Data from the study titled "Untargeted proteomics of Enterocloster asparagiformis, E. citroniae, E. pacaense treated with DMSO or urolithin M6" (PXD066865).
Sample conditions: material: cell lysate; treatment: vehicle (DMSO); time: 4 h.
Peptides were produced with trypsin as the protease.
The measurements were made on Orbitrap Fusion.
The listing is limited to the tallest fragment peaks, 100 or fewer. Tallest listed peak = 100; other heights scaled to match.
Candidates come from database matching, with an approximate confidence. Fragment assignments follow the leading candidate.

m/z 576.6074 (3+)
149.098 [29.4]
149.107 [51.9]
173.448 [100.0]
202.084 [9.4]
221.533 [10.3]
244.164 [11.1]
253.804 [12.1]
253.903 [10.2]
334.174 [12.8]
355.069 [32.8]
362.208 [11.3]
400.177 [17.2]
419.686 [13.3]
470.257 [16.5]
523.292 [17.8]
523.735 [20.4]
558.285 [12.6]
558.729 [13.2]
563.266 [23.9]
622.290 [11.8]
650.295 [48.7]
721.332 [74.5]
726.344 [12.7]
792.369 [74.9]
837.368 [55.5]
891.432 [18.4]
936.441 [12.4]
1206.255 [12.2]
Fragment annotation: 563.266: y5, 650.295: y6 +S, 721.332: y7 +A, 792.369: y8 +A, 891.432: y9 +V, 837.368: b8, 936.441: b9 +V
Possible peptides:
1) YKESGSGQVAASSEEAK (prob. 90%)
Modifications: none; Error: -0.3 ppm; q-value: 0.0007; Protein match: GTP diphosphokinase (CLOSTASPAR_00654, C0CUW5)